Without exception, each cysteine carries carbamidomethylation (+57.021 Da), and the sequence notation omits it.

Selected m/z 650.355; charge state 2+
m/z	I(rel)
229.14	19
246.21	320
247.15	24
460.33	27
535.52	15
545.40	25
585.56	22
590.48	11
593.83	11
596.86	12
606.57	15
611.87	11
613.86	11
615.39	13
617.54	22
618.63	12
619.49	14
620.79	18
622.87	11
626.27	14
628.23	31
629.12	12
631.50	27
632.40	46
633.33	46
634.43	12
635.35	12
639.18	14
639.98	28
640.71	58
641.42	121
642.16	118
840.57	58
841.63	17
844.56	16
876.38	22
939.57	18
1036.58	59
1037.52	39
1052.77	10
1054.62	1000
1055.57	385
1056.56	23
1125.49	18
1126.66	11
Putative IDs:
1) IPGRVSTEVDAR (prob. 99%)
Theoretical neutral mass: 1298.6943 Da | Explained intensity: 77% | Cleavages seen: 5 of 11 | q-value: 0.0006 | Taxon: Mus musculus | Precursor neutral mass: 1298.695 Da | Order taken from the database: I1-P2, G3-R4, V5-E8, A11-R12
Peak labels: y2 246.21, y4 460.33, y10^2 545.40, precursor-18^2 641.42, precursor-17^2 642.16, b8 840.57, b8 isotope 841.63, y8 876.38, b9 939.57, b10-18 1036.58, b10 1054.62, b10 isotope 1055.57

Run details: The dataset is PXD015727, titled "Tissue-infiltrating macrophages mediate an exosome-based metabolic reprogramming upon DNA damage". The sample under study is from Mus musculus. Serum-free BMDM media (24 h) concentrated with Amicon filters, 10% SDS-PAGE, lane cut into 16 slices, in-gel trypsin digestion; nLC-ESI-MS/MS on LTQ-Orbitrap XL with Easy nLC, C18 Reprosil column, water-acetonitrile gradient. Experimental condition: run type: fraction series; material: bone marrow-derived macrophage conditioned medium; medium: serum-free medium; time: 24 hours culture; extract: SDS-PAGE gel slices, in-gel trypsin digest. Proteolysis: trypsin. Fragment masses are of low resolution, good to about 0.5 m/z.